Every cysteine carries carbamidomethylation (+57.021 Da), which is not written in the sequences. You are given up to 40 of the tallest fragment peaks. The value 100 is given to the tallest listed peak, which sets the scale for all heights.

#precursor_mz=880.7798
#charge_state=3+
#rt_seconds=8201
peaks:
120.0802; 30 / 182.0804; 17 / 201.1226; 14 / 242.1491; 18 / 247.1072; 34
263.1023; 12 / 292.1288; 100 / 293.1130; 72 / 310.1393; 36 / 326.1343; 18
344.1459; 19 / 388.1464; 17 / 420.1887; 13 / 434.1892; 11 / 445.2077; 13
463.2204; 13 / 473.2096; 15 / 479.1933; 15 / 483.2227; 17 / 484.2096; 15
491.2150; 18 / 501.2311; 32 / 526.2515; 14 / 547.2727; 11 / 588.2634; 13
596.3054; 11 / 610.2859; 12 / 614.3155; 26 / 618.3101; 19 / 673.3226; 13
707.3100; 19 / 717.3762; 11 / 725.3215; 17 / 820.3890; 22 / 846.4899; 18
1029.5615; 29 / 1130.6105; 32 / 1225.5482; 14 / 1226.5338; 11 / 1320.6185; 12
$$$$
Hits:
- QYQPSVIM(ox)DFATLTGAAIVALGDDK - 90%
Molecular formula: C117H186N28O39S
Monoisotopic mass: 2639.3153 Da
Error: +0.9 ppm
Intensity explained: 34%
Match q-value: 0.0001
Peptide ends: one end was not made by the enzyme
Order taken from the database: Q1-Y2, P4-F10, A11-L13, G15-I18, G22-K25
Marked peaks: 120.0802 imm. F, 242.1491 int. ALG, 292.1288 b2, 420.1887 b3, 434.1892 y4, 547.2727 y5, 618.3101 y6, 717.3762 y7, 1029.5615 y11, 1130.6105 y12, 1225.5482 b10

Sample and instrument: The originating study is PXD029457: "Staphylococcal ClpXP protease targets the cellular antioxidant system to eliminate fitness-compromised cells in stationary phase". Taxon: Staphylococcus aureus. Proteolysis: trypsin. Instrument for these spectra: Orbitrap Fusion Lumos.